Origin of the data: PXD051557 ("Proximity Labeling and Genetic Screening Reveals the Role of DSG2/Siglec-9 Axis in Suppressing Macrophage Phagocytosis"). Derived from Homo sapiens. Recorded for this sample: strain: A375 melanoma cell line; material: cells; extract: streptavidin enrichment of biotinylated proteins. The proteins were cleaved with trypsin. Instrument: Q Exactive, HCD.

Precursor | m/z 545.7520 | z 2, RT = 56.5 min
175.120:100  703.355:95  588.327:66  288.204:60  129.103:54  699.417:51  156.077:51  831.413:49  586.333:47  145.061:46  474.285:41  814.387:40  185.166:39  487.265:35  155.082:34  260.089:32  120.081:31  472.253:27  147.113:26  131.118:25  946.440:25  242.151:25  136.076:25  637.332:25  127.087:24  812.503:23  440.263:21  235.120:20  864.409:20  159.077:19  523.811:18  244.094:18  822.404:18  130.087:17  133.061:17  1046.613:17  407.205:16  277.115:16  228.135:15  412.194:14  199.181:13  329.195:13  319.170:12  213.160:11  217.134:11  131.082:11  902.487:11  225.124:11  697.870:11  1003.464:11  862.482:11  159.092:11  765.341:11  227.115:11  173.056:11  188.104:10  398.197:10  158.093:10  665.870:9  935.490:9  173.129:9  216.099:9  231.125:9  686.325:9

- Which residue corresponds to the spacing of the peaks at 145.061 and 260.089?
  Observed difference: 115.028. Matching residue: aspartate (D). Residue mass: 115.027.

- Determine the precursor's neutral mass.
  Computed: 1089.489 Da. Method: (m/z − 1.00728) × 2.

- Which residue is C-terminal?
  Arginine, R.

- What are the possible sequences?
  1. SGDQDNWLR (0.99)

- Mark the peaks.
  b2 145.06; y1-NH3 158.09; imm. W 159.09; y1 175.12; b3 260.09; y2 288.20; y6-H2O^2 407.21; y3 474.29; y4 588.33; y5-NH3 686.33; y5 703.36; y6-NH3 814.39; y6 831.41; y7 946.44; y8 1003.46

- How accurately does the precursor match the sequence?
  +5.0 ppm, based on a calculated m/z of 545.7492.

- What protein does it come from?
  Ephrin type-A receptor 2 (EPHA2, P29317), residues 74 to 82.

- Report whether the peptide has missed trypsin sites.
  No missed cleavages.